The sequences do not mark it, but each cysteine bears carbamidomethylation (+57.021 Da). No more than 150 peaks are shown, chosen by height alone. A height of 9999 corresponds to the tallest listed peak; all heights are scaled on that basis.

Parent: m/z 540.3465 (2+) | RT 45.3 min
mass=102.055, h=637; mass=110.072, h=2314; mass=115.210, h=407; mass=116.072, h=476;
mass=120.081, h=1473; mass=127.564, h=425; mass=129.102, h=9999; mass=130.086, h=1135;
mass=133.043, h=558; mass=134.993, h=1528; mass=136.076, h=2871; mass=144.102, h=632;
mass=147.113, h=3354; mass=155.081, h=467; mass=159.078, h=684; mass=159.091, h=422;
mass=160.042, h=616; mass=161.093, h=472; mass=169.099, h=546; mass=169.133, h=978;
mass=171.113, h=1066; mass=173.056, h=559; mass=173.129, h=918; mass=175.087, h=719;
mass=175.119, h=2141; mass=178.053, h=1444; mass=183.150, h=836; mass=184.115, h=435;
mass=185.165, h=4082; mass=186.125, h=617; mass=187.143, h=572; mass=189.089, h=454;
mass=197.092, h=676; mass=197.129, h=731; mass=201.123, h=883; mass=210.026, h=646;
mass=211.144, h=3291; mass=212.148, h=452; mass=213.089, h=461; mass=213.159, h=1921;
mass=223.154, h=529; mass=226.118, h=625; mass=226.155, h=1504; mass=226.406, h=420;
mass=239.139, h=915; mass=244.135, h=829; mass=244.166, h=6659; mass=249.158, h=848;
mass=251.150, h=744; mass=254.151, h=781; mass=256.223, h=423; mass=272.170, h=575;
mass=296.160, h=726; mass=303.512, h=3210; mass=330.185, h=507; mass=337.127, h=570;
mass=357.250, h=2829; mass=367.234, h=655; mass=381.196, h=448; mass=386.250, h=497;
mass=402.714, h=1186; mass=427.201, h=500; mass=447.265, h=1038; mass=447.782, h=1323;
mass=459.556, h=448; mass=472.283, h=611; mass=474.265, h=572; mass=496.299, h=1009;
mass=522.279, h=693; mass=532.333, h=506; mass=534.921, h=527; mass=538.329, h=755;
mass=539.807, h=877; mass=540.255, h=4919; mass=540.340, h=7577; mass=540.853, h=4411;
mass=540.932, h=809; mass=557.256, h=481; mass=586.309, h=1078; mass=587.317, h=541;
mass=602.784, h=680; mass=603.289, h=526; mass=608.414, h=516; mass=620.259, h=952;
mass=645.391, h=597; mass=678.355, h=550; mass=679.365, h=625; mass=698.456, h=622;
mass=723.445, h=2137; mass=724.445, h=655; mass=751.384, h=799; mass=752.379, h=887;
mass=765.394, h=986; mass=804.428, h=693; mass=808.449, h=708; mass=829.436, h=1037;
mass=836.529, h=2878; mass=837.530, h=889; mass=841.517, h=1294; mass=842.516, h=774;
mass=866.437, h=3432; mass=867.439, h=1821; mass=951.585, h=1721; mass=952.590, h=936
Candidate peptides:
#1 KGPVLIDIPK (99%)
Molecular formula: C51H90N12O13
Calculated monoisotopic mass: 1078.6750 Da
Mass error: +3.2 ppm
Neutral mass: 1078.678 Da
Annotation: 147.113 (y1+), 244.166 (y2+), 357.250 (y3+), 472.283 (y4+), 698.456 (y6+), 447.782 (y8++), 951.585 (y9+), 186.125 (b2+), 608.414 (b6+), 723.445 (b7+), 836.529 (b8+), 129.102 (y1-H2O+), 130.086 (y1-NH3+), 226.155 (y2-H2O+), 169.099 (b2-NH3+), 254.151 (internal GPV), 367.234 (internal GPVL), 538.329 (internal PVLID), 724.445 (b7+ iso1), 837.530 (b8+ iso1), 952.590 (y9+ iso1)

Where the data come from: Sample from Cohnella sp. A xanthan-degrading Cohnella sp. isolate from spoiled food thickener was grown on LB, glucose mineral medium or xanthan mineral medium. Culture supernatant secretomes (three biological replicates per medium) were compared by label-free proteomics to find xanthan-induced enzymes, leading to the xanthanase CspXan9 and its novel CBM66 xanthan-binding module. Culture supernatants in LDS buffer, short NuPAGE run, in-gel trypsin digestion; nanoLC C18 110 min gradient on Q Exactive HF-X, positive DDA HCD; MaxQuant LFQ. Sample details: strain: 56 VKM B-36720; genome: JAZDQE000000000; material: culture supernatant (secretome); extract: in-gel tryptic digest. Protein digestion was performed with trypsin. Fragmentation = HCD.